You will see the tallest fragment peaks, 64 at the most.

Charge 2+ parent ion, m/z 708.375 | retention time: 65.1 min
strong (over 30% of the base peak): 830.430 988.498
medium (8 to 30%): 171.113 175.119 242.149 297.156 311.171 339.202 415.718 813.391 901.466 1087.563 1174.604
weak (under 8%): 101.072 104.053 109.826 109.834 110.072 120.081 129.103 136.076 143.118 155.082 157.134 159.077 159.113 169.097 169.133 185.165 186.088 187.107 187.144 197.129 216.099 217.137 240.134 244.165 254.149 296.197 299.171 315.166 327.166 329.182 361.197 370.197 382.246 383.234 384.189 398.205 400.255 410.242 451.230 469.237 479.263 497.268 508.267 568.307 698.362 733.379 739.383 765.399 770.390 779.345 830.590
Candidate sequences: {"LGASVSAPPQFWR": "99%"}
Mods: none; Formula: C66H98N18O17; Protein match: NADH:flavin oxidoreductase/NADH oxidase (Pden_0720, A1AZY8); Residues: 343-355; Species: Paracoccus denitrificans; Order taken from the database: L1-G2, P9-Q10
Ion assignments:
- 175.12: y(1)
- 361.20: y(2)
- 508.27: y(3)
- 733.38: y(5)
- 830.43: y(6)
- 415.72: y(6)(2+)
- 901.47: y(7)
- 988.50: y(8)
- 1087.56: y(9)
- 1174.60: y(10)
- 171.11: b(2)
- 242.15: b(3)
- 329.18: b(4)
- 311.17: b(4)-H2O
- 410.24: b(5)-H2O
- 497.27: b(6)-H2O
- 568.31: b(7)-H2O
- 143.12: a(2)
- 159.08: int. AS
- 159.11: int. SV-CO
- 169.10: int. AP
- 187.11: int. SV
- 216.10: int. GAS
- 315.17: int. GASV
- 101.07: imm. Q
- 120.08: imm. F

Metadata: The biological material was derived from Paracoccus denitrificans SD1. Conditions of this sample: material: cells. Cleaved with trypsin. Instrument: Orbitrap Exploris 480 (fragmentation by HCD).